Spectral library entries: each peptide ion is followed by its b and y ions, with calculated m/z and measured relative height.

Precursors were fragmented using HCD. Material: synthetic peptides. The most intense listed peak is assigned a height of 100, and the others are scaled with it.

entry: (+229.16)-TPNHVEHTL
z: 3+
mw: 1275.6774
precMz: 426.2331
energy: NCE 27
mz: [132.102,233.150,331.218,340.190,368.193,389.724,454.245,522.775,542.314,573.299,598.320,679.372,778.441,907.484]
intensity: [29,41,33,100,22,25,84,80,99,31,24,22,18,32]
ann: ["y1","y2","b1","b4++","y6++","b5++","b6++","b7++","b3","b8++","y5","b4","b5","b6"]

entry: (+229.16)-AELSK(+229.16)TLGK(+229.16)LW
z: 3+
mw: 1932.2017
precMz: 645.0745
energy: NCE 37
mz: [205.097,301.207,318.181,430.250,494.316,543.334,544.839,601.381,629.892,652.429,675.439,695.945,732.461,752.487,808.521,817.008,845.545,865.063,946.592,987.624,1088.672,1201.756,1390.882]
intensity: [8,51,5,93,45,43,43,56,24,24,25,53,100,80,11,69,59,10,60,10,8,6,11]
ann: ["y1","b1","y2","b2","b5++","b3","b6++","b7++","b8++","y7++","y3","y8++","y4","y9++","b9++","y10++","y5","b10++","y6","b5","b6","b7","y8"]

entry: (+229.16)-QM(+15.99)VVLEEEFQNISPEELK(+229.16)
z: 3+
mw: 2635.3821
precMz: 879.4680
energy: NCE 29
mz: [120.081,376.276,422.753,466.269,489.360,604.333,618.402,703.401,747.445,816.485,844.498,931.530,945.528,1044.614,1074.570,1158.657,1203.613,1286.715,1350.681]
intensity: [20,47,18,7,20,6,11,33,9,34,84,100,24,19,21,12,37,6,24]
ann: ["imm F","y1","y5++","y6++","y2","b3","y3","b4","y4","b5","y5","y6","b6","y7","b7","y8","b8","y9","b9"]

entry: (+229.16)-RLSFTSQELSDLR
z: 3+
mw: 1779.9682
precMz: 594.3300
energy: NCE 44
mz: [175.119,193.639,250.181,288.203,293.697,367.232,386.271,403.230,417.755,461.271,490.262,499.355,525.301,586.387,589.822,603.346,732.389,733.456,747.393,834.503,860.447,921.536,947.479,1049.594,1178.637]
intensity: [44,7,1,100,5,2,5,2,3,5,6,1,9,3,10,7,6,2,1,2,2,4,3,3,2]
ann: ["y1","b1++","b2++","y2","b3++","b4++","b1","y3","b5++","b6++","y4","b2","b7++","b3","b8++","y5","y6","b4","b11++","b5","y7","b6","y8","b7","b8"]

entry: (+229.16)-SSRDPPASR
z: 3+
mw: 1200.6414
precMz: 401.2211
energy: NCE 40
mz: [175.119,215.624,262.151,264.150,280.671,317.202,333.188,338.185,386.711,404.234,430.241,435.238,470.756,514.272,527.294,675.362]
intensity: [26,4,3,5,35,6,8,100,8,10,33,3,5,4,79,3]
ann: ["y1","y4++","y2","y5++","b3++","b1","y3","b4++","b5++","b2","y4","b6++","b7++","b8++","y5","b4"]

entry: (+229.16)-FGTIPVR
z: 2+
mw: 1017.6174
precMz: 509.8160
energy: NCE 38
mz: [175.119,274.187,371.240,377.239,434.260,484.324,535.308,585.372,642.393,648.392,745.445,844.513]
intensity: [100,2,16,12,7,5,56,3,17,63,4,12]
ann: ["y1","y2","y3","b1","b2","y4","b3","y5","y6","b4","b5","b6"]

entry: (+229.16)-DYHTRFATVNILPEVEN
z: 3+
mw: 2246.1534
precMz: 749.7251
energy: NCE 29
mz: [133.061,262.103,345.197,361.172,508.260,560.790,587.267,611.314,660.849,700.351,717.870,774.412,830.954,879.480,944.002,993.536,1058.057,1434.733,1660.901]
intensity: [15,6,4,5,1,1,24,3,8,2,100,89,94,1,23,5,4,2,1]
ann: ["y1","y2","b1","y3","b2","b7++","y5","b8++","b9++","y6","b10++","b11++","b12++","b13++","b14++","b15++","b16++","b10","b12"]

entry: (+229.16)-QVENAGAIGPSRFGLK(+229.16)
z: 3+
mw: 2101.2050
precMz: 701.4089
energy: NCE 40
mz: [120.081,358.229,376.276,425.279,457.297,489.360,517.321,545.832,546.381,586.340,602.374,666.404,693.450,700.383,701.922,705.389,758.943,771.420,807.433,823.465,828.441,863.976,872.999,899.478,1012.562,1033.636,1069.584,1090.657,1203.741,1274.778,1331.800,1402.837,1516.880]
intensity: [33,100,90,5,35,17,6,18,35,31,9,10,47,67,40,12,20,20,8,36,56,8,55,73,26,9,15,25,14,5,18,11,14]
ann: ["imm F","b1","y1","y5++","b2","y2","y7++","y8++","y3","b3","y9++","y11++","y4","b4","y12++","b12++","y13++","b5","b14++","y14++","b6","b15++","y15++","b7","b8","y7","b9","y8","y9","y10","y11","y12","y13"]

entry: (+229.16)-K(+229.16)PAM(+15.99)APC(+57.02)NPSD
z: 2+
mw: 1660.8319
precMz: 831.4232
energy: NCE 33
mz: [221.077,318.130,432.173,487.299,535.825,587.428,592.203,615.841,672.862,689.256,721.388,755.518,760.293,764.904,902.553,973.591,1075.418,1230.674,1344.717]
intensity: [10,73,15,32,6,85,2,18,100,28,4,9,8,11,12,24,5,5,14]
ann: ["y2","y3","y4","b5++","b6++","b1","y5","b7++","b8++","y6","b9++","b3","y7","b10++","b4","b5","y10","b7","b8"]

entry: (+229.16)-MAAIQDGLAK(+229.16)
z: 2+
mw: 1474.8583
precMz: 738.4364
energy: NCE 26
mz: [361.211,376.276,432.248,447.313,503.285,560.397,616.369,617.418,732.445,744.428,859.455,860.504,916.476,973.588,1029.560,1044.625,1100.597,1115.662]
intensity: [41,35,31,26,38,6,47,100,25,22,92,52,5,25,21,27,19,33]
ann: ["b1","y1","b2","y2","b3","y3","b4","y4","y5","b5","b6","y6","b7","y7","b8","y8","b9","y9"]

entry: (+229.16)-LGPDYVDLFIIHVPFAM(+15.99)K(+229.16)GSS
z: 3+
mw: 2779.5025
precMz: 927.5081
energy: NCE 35
mz: [343.254,400.276,535.281,584.815,607.361,612.355,653.345,754.397,775.419,806.950,825.434,856.485,874.487,972.502,978.545,989.514,1069.555,1102.598,1168.623,1249.667,1305.682,1362.751,1418.766,1475.835]
intensity: [9,5,9,2,11,27,2,4,25,25,5,11,12,4,4,100,96,66,12,77,9,54,2,48]
ann: ["b1","b2","y8++","y9++","y4","b4","y10++","y5","b5","b12++","y6","b13++","b6","y7","b15++","b7","y8","b8","y9","b9","y10","b10","y11","b11"]